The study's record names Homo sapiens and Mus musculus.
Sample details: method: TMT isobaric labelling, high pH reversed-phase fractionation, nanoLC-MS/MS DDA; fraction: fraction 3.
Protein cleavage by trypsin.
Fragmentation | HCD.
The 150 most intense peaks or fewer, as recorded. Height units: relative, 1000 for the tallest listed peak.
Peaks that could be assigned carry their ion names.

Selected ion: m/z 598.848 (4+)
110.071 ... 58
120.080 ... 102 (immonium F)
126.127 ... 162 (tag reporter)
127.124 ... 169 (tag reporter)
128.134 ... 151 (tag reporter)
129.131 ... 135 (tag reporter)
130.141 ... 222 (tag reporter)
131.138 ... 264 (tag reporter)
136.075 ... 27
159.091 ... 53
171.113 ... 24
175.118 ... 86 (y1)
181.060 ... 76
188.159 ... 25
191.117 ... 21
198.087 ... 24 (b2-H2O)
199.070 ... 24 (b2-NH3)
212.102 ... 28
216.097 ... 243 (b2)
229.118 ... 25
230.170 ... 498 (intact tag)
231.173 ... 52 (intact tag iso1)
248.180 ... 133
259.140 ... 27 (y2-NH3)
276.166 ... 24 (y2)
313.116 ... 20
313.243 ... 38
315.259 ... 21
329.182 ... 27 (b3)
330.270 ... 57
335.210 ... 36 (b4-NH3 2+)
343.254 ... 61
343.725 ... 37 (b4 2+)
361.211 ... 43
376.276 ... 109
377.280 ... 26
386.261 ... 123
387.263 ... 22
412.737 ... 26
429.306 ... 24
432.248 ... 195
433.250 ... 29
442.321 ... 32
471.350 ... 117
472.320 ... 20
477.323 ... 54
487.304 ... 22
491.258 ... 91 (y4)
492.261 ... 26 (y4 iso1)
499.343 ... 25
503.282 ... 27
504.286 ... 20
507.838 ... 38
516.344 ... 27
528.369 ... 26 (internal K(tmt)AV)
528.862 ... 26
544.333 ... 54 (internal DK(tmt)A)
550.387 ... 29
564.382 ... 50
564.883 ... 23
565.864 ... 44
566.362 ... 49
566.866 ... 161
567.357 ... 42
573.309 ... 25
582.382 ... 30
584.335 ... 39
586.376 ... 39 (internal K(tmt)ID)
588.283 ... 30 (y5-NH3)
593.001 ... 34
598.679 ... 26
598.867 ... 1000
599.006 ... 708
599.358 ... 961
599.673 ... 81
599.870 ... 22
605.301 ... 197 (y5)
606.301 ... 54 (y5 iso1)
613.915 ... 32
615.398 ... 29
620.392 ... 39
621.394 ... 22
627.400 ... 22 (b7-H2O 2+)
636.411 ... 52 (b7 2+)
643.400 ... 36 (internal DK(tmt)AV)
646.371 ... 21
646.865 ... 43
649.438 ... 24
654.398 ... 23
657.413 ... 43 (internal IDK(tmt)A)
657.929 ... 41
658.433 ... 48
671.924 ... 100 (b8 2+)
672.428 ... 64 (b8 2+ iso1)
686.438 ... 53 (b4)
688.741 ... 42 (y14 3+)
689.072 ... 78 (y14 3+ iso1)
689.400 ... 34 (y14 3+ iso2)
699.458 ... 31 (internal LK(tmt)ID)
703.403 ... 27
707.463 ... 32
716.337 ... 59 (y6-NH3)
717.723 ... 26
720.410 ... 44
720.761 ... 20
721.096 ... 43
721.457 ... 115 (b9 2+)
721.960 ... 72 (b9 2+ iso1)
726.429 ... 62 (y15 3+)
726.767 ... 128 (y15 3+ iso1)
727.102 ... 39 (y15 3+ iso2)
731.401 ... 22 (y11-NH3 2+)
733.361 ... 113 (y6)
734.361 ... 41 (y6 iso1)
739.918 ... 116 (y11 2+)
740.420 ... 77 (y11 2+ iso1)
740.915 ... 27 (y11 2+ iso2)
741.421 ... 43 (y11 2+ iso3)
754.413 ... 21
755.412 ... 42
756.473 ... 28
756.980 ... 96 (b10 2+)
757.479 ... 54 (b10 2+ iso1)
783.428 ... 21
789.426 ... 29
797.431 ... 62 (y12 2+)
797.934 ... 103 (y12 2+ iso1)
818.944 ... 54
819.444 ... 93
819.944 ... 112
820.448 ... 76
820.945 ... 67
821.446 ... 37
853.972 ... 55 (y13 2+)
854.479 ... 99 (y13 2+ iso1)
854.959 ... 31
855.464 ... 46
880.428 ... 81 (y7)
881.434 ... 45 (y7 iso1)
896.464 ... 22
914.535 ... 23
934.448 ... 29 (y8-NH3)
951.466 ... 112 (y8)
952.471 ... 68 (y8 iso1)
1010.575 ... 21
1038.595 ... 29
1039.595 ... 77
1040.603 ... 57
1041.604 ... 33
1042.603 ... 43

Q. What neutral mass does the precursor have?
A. Neutral mass: 2391.363 Da; formula: (m/z − 1.00728) × 4.

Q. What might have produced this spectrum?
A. SQLK(tmt)IDK(tmt)AVAFQNSQTR - 0.99

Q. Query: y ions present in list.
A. y1, y2, y4, y5, y6, y7, y8, y11, y12, y13, y14 and y15.

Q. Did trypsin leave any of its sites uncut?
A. 2 (after K4 and K7).